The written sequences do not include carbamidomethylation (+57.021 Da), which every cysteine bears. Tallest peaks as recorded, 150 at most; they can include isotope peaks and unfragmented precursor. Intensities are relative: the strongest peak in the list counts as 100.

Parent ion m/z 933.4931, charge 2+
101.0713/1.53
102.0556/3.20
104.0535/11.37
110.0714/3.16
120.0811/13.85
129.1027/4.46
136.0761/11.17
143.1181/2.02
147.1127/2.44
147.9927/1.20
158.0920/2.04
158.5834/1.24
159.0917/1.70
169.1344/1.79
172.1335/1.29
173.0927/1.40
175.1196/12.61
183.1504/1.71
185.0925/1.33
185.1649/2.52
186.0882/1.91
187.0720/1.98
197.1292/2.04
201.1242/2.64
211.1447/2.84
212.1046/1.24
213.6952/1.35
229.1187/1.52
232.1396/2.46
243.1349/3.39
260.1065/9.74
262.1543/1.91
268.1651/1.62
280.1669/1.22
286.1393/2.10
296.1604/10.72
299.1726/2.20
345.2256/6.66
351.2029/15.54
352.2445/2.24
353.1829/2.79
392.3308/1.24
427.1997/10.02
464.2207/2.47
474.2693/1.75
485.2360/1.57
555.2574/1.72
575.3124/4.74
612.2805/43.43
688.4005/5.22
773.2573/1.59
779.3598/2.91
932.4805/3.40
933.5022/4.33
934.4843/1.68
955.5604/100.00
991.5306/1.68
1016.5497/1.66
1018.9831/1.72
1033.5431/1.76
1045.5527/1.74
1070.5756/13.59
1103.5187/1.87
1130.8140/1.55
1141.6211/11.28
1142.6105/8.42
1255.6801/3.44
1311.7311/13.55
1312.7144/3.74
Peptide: (pyro)-QAIMQGLADPGLLTELGR
Estimated probability: 0.99
Mods: cyclisation to pyroglutamate on the N-terminus
Chemical formula: C81H136N22O26S
Calculated monoisotopic mass: 1864.9717 Da
Error: -0.0 ppm
Explained intensity: 67%
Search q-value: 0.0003
Source protein: Tetratricopeptide repeat protein (Tb10.70.5350, Q38C06)
Position in protein: 958-975
Stretches of unproven order: Q1-I3, P10-L12
Peak labels:
imm Q	101.07
imm E	102.06
imm M	104.05
y1-NH3	158.09
y1	175.12
internal QG	186.09
internal AD	187.07
y2	232.14
internal EL	243.13
internal MQ	260.11
a3	268.17
b3	296.16
internal QGL	299.17
y3	345.23
b4	427.20
y4	474.27
b5	555.26
y5	575.31
b6	612.28
y6	688.40
y9	955.56
y10	1070.58
y11	1141.62
y13	1311.73

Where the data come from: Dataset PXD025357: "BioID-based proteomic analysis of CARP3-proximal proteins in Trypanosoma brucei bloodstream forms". The sample is from Trypanosoma brucei. Sample conditions: material: cells; time: bloodstream form. Proteolytic enzyme: trypsin. Instrument = Q Exactive. Processing: isotope clusters collapsed and converted to charge 1; other peaks left as measured.